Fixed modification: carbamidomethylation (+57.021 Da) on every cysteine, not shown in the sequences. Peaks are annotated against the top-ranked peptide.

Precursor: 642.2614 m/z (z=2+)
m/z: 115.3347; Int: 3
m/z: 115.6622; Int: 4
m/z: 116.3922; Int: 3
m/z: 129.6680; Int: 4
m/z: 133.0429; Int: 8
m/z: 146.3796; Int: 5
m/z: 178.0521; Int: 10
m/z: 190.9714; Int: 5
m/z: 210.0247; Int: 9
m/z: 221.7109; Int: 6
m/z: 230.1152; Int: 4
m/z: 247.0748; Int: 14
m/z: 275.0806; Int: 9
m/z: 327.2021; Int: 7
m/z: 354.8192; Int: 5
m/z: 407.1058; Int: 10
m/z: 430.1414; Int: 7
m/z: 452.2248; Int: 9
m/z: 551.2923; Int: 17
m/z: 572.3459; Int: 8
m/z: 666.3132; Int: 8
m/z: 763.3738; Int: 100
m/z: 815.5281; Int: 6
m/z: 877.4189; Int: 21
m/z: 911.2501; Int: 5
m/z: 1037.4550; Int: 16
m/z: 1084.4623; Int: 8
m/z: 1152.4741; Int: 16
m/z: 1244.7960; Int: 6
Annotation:
y3 +NYR	452.2248
y4 +V	551.2923
y6 +PD	763.3738
y7 +N	877.4189
y8 +C	1037.4550
y9 +D	1152.4741
b2 +MD	247.0748
b3 +C	407.1058
int. CN	275.0806
imm C(cam)	133.0429
Interpretation: MDCNPDVNYR
Assignment confidence: very strong
PTMs: only the fixed ones
Bond coverage: 6 of 9
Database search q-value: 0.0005
Source protein: LD23647p (Dmel\CG5787, Q9VK59)
Organism: Drosophila melanogaster
Precursor neutral mass: 1282.508 Da
Residues the ladder does not order: P5-D6, N8-R10

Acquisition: The sample derives from Drosophila melanogaster. For digestion, trypsin was used. Data acquired on Orbitrap Fusion Lumos. Peaks come from MaxQuant's processed lists, in which most multiply charged fragments are given as 1+.